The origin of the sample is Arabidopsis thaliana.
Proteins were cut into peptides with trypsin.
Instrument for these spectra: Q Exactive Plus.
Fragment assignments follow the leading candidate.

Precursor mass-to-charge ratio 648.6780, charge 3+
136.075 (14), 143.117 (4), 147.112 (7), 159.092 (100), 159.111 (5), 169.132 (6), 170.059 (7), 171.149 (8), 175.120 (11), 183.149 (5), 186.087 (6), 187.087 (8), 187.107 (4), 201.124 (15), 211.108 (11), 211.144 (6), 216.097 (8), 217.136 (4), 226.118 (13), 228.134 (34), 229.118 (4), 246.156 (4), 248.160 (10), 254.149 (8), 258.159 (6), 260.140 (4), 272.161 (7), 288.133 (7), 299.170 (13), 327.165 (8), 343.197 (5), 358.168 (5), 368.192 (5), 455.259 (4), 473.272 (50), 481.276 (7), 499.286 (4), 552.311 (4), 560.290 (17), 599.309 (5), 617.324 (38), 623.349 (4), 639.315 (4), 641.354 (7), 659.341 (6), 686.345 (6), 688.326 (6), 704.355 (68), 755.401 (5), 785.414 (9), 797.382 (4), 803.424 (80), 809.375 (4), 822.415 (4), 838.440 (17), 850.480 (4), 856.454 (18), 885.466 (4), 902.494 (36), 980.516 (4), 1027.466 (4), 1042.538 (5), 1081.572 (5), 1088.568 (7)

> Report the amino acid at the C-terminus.
Residue: lysine (K).

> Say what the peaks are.
147.112  y1 +K
248.160  y2 +T
473.272  y4 +PQ
617.324  y6 +GS
704.355  y7 +S
803.424  y8 +V
902.494  y9 +V
1088.568  y10 +W
228.134  b2 +VQ
299.170  b3 +A
499.286  b5 +SI
641.354  b7 +AA
755.401  b8 +N
856.454  b9 +T
1042.538  b10 +W
455.259  y4-H2O
599.309  y6-H2O
686.345  y7-H2O
785.414  y8-H2O
885.466  y9-NH3
211.108  b2-NH3
368.192  b4-H2O
481.276  b5-H2O
552.311  b6-H2O
623.349  b7-H2O
838.440  b9-H2O
159.111  internal-VS-CO
186.087  internal-AN
187.107  internal-VS
201.124  internal-SI
216.097  internal-NT
226.118  internal-PQ
254.149  internal-ASI-H2O
260.140  internal-TW-CO
272.161  internal-ASI
288.133  internal-TW
327.165  internal-PQT
343.197  internal-ASIA
358.168  internal-AANT
159.092  immonium W

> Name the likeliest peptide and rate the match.
VQASIAANTWVVSGSPQTK 0.99

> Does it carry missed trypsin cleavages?
Count: 0.

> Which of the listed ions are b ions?
b2, b3, b5, b7, b8, b9 and b10.

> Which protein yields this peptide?
Basic transcription factor 3 (BTF3, Q9SMW7), residues 73 to 91; number of other genes with the same peptide: 3.

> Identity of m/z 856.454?
That peak, m/z 856.454, is b9: the first 9 residues (VQASIAANT), charge 1+.